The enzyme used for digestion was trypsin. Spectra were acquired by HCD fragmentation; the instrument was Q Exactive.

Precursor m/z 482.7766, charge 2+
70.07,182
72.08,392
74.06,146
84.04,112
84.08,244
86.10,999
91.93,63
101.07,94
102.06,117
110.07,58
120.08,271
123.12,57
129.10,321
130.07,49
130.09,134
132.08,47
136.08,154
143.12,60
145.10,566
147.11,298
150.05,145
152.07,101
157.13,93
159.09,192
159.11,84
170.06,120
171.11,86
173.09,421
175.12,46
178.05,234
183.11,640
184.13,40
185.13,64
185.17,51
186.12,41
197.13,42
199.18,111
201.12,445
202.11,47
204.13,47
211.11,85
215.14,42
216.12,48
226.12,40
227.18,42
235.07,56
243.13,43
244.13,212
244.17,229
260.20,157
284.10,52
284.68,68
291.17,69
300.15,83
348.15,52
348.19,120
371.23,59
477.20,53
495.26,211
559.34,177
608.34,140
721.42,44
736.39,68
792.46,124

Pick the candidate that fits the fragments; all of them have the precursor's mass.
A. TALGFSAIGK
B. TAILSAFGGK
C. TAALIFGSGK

Final answer: C, TAALIFGSGK.

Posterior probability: 99%
Peak annotations:
y1+ +K: 147.11
y2+ +G: 204.13
y3+ +S: 291.17
y4+ +G: 348.19
y5+ +F: 495.26
y6+ +I: 608.34
y7+ +L: 721.42
y8+ +A: 792.46
b2+ +TA: 173.09
b3+ +A: 244.13
y1-H2O+: 129.10
y1-NH3+: 130.09
y2-H2O+: 186.12
b3-H2O+: 226.12
a1+: 74.06
a2+: 145.10
Imm-K-NH3: 84.08
Imm-L/I: 86.10
Imm-F: 120.08